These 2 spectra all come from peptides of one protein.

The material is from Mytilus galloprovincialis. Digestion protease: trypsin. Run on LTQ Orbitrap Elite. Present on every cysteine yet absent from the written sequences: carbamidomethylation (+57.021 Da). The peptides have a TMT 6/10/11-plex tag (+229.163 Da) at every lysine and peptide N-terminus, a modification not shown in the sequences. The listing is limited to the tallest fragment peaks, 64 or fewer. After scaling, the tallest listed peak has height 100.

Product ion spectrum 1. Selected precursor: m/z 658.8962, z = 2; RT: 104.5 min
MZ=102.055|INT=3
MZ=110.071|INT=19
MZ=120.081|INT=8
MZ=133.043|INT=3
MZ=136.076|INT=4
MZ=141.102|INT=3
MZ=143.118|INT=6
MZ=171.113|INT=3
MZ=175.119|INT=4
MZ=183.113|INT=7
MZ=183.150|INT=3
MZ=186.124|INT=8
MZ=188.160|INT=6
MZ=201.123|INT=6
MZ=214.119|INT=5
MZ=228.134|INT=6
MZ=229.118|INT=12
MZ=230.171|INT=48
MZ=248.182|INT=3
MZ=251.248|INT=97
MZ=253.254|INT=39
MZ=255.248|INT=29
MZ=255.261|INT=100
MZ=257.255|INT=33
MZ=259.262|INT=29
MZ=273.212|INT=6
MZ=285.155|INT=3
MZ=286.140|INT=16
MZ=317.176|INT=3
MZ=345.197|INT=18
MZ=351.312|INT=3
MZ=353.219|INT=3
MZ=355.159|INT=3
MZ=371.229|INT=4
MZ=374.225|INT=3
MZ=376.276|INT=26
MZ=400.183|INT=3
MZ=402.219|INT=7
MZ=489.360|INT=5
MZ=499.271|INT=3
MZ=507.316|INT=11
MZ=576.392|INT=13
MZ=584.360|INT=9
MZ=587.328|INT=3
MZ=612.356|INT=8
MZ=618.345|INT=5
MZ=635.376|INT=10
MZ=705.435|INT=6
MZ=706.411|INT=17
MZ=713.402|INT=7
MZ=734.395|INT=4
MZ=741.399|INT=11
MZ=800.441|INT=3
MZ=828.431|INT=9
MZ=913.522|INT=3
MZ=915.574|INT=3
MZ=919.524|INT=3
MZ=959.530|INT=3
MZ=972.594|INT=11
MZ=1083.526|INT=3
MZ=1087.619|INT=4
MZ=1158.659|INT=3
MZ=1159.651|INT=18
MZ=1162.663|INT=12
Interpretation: DGPLESLK (prob. 99%)
Explained peaks: 102.06 = imm. E; 230.17 = tag ion; 345.20 = b1; 353.22 = y4^2+; 374.23 = a2; 376.28 = y1; 402.22 = b2; 489.36 = y2; 499.27 = b3; 576.39 = y3; 584.36 = a4; 612.36 = b4; 705.44 = y4; 713.40 = a5; 741.40 = b5; 800.44 = a6; 828.43 = b6; 915.57 = y6; 972.59 = y7

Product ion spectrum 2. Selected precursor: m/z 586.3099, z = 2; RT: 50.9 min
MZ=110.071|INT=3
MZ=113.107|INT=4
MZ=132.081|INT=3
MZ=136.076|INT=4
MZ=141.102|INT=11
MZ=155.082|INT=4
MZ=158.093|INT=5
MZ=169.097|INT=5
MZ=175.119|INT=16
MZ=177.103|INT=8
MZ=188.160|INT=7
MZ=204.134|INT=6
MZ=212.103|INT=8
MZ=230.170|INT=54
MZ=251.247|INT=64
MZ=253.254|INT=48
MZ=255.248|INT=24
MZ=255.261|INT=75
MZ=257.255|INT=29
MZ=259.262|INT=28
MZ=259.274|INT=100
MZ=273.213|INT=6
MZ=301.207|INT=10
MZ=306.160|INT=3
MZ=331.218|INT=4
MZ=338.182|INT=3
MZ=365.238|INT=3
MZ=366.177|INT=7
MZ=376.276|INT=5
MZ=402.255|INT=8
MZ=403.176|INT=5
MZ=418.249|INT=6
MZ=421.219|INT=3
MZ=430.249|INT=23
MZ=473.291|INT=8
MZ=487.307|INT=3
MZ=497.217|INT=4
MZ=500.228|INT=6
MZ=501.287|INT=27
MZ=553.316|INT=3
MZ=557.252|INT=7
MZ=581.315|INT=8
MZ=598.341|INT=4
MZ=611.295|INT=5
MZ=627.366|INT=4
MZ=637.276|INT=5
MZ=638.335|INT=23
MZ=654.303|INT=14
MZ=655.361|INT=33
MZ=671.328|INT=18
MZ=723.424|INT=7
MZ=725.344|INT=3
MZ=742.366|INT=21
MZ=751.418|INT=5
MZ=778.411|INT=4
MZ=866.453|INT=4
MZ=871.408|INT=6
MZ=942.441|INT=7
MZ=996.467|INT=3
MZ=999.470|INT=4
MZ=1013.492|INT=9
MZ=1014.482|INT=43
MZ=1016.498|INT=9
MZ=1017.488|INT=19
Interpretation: AEAPGPNMR (prob. 99%)
Explained peaks: 158.09 = y1-NH3; 175.12 = y1; 230.17 = tag ion; 273.21 = a1; 301.21 = b1; 306.16 = y2; 366.18 = int. PGPN; 402.26 = a2; 403.18 = y3-NH3; 430.25 = b2; 473.29 = a3; 497.22 = int. PGPNM; 500.23 = y4-NH3; 501.29 = b3; 557.25 = y5-NH3; 598.34 = b4; 627.37 = a5; 654.30 = y6-NH3; 655.36 = b5; 671.33 = y6; 725.34 = y7-NH3; 742.37 = y7; 866.45 = b7; 871.41 = y8

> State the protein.
LIM domain-binding protein 3 (MGAL_10B019870, A0A8B6FH76).

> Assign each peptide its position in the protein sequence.
DGPLESLK (137-144), AEAPGPNMR (419-427).

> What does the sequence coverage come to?
4% of the protein: 17 of 434 residues.